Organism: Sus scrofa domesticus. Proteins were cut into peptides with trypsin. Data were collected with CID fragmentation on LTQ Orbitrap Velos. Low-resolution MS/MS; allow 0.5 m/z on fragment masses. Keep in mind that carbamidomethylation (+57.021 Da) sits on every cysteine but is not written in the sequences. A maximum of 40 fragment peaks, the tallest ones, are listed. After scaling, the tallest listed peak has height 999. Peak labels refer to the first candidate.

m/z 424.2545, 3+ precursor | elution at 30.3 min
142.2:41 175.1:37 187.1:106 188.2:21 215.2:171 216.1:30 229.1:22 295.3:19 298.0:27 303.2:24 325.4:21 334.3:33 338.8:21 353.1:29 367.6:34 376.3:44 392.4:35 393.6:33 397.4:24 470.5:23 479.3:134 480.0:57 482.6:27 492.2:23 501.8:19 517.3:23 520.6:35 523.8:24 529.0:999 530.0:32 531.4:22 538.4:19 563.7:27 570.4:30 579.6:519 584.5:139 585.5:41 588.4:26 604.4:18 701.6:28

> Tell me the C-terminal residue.
Residue: arginine (R).

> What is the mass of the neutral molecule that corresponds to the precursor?
1269.742 Da, from (m/z − 1.00728) × 3.

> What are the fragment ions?
y1 +R 175.1
y2 +K 303.2
y8(2+) 479.3
y9(2+) +V 529.0
y10(2+) +T 579.6
b2 +IT 215.2
a2 187.1

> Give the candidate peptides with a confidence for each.
ITVENQGILKR (98%)

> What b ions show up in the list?
b2.

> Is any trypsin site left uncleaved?
Missed sites: 1, after K10.

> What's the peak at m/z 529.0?
The identity of the m/z 529.0 peak is y9(2+): the last 9 residues (VENQGILKR), charge 2+.

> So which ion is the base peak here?
The ion y9(2+) accounts for m/z 529.0: the last 9 residues (VENQGILKR), charge 2+.